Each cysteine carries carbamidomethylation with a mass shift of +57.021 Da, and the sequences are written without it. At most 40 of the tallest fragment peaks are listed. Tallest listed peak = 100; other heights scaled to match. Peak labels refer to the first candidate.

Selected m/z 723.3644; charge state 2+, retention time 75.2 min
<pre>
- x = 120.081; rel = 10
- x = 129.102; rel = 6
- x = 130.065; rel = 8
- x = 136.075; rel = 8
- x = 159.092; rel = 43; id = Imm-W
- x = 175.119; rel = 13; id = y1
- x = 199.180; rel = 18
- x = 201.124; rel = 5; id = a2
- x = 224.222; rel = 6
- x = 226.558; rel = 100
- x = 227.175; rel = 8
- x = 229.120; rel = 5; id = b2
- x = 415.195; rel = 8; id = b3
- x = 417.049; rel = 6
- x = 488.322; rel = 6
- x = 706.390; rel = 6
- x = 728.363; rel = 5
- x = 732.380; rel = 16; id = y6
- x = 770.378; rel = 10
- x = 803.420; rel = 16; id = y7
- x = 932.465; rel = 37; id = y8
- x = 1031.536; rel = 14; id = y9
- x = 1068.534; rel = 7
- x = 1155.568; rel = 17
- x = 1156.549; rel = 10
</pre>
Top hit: LDWVEAGLQVCR
ID confidence: near certain, 99%
Mods: only the fixed ones; Chemical formula: C63H100N18O19S; Calculated monoisotopic mass: 1444.7133 Da; Error: +0.7 ppm; Explained intensity: 40%; Bond coverage: 6 of 11; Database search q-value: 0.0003; Order not shown by the fragments: L1-D2, G7-C11

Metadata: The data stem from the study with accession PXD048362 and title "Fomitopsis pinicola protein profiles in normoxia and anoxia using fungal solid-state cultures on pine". The sample was sourced from Fomitopsis pinicola. Proteins were subjected to digestion with trypsin. Which instrument? Orbitrap Exploris 480.